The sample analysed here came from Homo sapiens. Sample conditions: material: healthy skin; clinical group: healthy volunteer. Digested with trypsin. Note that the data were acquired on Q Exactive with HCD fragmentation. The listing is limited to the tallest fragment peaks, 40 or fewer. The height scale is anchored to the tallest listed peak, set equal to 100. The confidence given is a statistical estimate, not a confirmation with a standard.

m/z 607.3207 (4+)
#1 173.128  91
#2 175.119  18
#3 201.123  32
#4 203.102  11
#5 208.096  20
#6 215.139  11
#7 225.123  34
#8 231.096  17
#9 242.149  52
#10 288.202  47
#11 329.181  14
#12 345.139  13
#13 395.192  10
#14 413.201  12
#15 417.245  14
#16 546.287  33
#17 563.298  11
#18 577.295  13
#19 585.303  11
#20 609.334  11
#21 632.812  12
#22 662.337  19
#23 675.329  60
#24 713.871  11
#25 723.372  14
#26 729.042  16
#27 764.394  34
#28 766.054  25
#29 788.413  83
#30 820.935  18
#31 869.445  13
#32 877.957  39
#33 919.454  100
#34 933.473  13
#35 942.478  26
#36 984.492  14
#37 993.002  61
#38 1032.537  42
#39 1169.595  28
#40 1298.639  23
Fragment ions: 175.12 y1 +R | 288.20 y2 +L | 417.25 y3 +E | 546.29 y4 +E | 675.33 y5 +E | 788.41 y6 +L | 919.45 y7 +M | 1032.54 y8 +L | 1169.60 y9 +H | 585.30 y9^2+ | 1298.64 y10 +E | 713.87 y11^2+ +K | 764.39 y12^2+ +T | 820.94 y13^2+ +L | 877.96 y14^2+ +N | 942.48 y15^2+ +E | 993.00 y16^2+ +T | 662.34 y16^3+ | 729.04 y18^3+ +SL | 242.15 b2 +LQ | 329.18 b3 +S | 869.45 y14-NH3^2+ | 933.47 y15-H2O^2+ | 984.49 y16-NH3^2+ | 225.12 b2-NH3 | 173.13 SL-CO internal | 201.12 SL internal | 203.10 TE-CO internal | 215.14 LT internal | 231.10 TE internal | 345.14 TEN internal
Interpretation: LQSLTENLTKEHLMLEEELR (confidence 0.99)
Formula: C104H176N28O36S; Theoretical neutral mass: 2425.2523 Da; Explained intensity: 89%; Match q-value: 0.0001; Species: Homo sapiens; Observed mass: 2425.254 Da